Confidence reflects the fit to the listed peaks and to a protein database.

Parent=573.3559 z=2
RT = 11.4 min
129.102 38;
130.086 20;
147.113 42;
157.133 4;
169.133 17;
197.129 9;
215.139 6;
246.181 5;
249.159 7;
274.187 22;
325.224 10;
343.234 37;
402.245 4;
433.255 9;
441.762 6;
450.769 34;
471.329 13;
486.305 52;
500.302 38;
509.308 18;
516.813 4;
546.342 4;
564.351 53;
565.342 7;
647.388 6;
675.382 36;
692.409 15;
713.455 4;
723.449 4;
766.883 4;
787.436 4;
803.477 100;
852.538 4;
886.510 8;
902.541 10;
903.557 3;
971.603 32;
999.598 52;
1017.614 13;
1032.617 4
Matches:
* IYRLEKPVK | 0.99
Elemental formula: C54H92N14O13
Precursor error: +0.4 ppm
Intensity explained: 77%
Cleavages seen: 7 of 8
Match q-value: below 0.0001
Protein match: Glycoside hydrolase family 57 (Amuc_1868, B2UN71)
Position in protein: 318-326
Protein's organism: Akkermansia muciniphila
Order not shown by the fragments: Y2-R3
Explained peaks: 129.10 (y1-18); 130.09 (y1-17); 147.11 (y1); 169.13 (internal PV-28); 197.13 (internal PV); 246.18 (y2); 249.16 (a2); 325.22 (y3-18); 343.23 (y3); 402.25 (b6(2+)); 433.26 (b3); 441.76 (b7-18(2+)); 450.77 (b7(2+)); 471.33 (y4); 500.30 (b8(2+)); 516.81 (y8(2+)); 546.34 (b4); 564.35 (p-18(2+)); 647.39 (a5); 675.38 (b5); 713.46 (y6); 803.48 (b6); 971.60 (a8); 999.60 (b8); 1032.62 (y8)

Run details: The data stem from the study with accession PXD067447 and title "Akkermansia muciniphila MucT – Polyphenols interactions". Sampled organism(s): Akkermansia muciniphila ATCC BAA-835. Conditions of this sample: strain: MucT (ATCC BAA-835); material: cells; medium: basal medium; treatment: vehicle control; time: 21 h. Digestion was done with trypsin. Recorded with HCD fragmentation (instrument: Orbitrap Exploris 480).